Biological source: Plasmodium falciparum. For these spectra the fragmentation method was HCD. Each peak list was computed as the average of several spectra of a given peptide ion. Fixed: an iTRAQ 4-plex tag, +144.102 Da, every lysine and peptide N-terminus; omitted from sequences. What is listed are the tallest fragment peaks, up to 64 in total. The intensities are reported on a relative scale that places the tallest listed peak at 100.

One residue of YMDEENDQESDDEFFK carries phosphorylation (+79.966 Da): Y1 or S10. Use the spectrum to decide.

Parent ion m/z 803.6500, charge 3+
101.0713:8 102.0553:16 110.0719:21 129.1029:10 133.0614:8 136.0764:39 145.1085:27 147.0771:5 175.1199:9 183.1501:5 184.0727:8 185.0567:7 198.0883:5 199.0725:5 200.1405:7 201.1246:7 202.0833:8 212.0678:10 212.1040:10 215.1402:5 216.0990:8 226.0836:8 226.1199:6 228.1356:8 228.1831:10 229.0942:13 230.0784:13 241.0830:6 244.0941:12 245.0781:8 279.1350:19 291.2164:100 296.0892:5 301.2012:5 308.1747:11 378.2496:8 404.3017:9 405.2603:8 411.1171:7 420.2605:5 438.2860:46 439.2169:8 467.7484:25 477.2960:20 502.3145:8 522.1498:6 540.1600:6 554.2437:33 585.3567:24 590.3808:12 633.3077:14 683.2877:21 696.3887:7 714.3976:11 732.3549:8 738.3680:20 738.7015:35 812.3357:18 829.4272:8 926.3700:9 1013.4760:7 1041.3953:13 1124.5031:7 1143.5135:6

b3 at 554.2437, b4 at 683.2877 and b5 at 812.3357 can be matched with the modification on S10, but not with it on Y1. Answer: S10 (YMDEENDQES[+79.9663]DDEFFK).

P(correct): 0.99
Fragment annotation: {"101.0713": "imm. Q", "102.0553": "imm. E", "136.0764": "imm. Y", "145.1085": "intact tag", "202.0833": "int(ND-CO)", "216.0990": "int(EN-CO)", "226.0836": "int(EN-H2O)", "230.0784": "int(ND)", "244.0941": "int(EN)", "245.0781": "int(DE)", "291.2164": "y1", "308.1747": "b1", "438.2860": "y2", "439.2169": "b2", "554.2437": "b3", "585.3567": "y3", "683.2877": "b4", "696.3887": "y4-H2O", "714.3976": "y4", "812.3357": "b5", "829.4272": "y5", "926.3700": "b6", "1013.4760": "y7-H3PO4", "1041.3953": "b7"}